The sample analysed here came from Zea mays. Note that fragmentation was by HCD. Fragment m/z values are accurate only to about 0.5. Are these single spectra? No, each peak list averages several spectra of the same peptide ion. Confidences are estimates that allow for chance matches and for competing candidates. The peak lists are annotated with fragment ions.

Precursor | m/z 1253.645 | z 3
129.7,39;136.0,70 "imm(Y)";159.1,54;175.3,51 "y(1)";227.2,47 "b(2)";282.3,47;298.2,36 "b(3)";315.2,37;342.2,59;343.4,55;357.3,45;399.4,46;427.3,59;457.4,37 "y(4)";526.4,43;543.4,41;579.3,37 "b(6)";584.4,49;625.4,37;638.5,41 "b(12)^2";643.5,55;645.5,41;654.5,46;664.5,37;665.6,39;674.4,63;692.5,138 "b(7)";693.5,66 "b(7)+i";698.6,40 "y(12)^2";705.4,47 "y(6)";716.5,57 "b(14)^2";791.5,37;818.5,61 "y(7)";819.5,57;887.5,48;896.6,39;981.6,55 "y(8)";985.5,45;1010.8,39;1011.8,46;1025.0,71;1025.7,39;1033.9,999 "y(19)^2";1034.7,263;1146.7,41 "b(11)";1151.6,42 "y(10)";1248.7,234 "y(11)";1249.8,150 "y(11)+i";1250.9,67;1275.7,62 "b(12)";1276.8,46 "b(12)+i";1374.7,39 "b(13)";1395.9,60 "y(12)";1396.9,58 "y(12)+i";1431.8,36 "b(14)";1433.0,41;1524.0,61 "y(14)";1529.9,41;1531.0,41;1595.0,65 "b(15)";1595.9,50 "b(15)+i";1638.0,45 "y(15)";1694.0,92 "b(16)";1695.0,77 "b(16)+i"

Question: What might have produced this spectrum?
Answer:
1) LLAHSGIPEDLEVGYVPPSFNGAFPGLYLFTNPAR - high